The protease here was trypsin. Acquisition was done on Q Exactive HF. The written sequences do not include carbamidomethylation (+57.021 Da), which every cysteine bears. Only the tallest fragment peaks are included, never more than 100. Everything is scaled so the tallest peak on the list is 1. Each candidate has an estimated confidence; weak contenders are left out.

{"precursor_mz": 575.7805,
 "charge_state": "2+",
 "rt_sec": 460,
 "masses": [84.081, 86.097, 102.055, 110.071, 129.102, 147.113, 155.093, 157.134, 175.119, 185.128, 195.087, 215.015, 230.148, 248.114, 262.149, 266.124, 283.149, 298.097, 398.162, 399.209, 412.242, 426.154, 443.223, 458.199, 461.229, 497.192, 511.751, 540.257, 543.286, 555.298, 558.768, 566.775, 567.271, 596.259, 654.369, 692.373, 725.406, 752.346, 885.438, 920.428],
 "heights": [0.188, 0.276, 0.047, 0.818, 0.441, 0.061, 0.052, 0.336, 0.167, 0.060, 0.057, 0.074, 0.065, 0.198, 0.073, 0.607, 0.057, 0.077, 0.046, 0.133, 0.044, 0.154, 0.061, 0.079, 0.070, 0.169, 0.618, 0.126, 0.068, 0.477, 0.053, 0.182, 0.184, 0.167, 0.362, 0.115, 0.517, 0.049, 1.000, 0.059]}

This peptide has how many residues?
Length: 11 residues.

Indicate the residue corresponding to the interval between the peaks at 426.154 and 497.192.
Peak-to-peak difference 71.038; matches alanine (A), residue mass 71.037.

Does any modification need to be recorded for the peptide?
None to report.

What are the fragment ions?
175.119  y_1
262.149  y_2
399.209  y_3
555.298  y_5
654.369  y_6
725.406  y_7
885.438  y_8
443.223  y_8²⁺
511.751  y_9²⁺
540.257  y_10²⁺
266.124  b_3
426.154  b_4
497.192  b_5
596.259  b_6
752.346  b_8
248.114  b_3-H2O
398.162  a_4
566.775  parent-H2O²⁺
567.271  parent-NH3²⁺
195.087  int(GH)
298.097  int(HC)
110.071  imm H

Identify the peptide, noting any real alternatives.
- AGHCAVGVHSR	firm, 99%

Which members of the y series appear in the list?
y1, y2, y3, y5, y6, y7, y8, y9 and y10.

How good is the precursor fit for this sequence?
The error is +0.2 ppm relative to the theoretical m/z of 575.7804.